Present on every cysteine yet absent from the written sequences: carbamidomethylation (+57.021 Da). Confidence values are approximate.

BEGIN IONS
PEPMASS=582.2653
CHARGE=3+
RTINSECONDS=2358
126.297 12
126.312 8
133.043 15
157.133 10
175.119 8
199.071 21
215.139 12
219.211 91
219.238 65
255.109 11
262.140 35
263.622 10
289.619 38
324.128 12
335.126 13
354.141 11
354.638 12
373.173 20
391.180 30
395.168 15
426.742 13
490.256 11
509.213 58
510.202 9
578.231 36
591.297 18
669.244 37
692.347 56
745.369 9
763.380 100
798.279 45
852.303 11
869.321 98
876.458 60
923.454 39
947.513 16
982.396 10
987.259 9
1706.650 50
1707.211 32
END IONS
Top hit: HGEANCEAIATTVEDK
Est. probability: 99%
Backbone bonds with an ion: 12 of 15
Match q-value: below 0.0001
Taxon: Drosophila melanogaster
Observed mass: 1743.774 Da
Peak identities: y2 (262.140); y3 (391.180); y4 (490.256); y5 (591.297); y6 (692.347); y7 (763.380); y8 (876.458); y9 (947.513); b3 (324.128); b4 (395.168); b5 (509.213); b5²⁺ (255.109); b6 (669.244); b6²⁺ (335.126); b7 (798.279); b8 (869.321); b9 (982.396); y3-H2O (373.173); y7-H2O (745.369); b8-NH3 (852.303); Imm-C(cam) (133.043)

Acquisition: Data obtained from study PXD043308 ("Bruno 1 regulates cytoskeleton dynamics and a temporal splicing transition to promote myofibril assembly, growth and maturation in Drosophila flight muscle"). Sample: Drosophila melanogaster. Recorded for this sample: material: flight muscle. Protease for the digest: trypsin. Acquired on Q Exactive HF with HCD.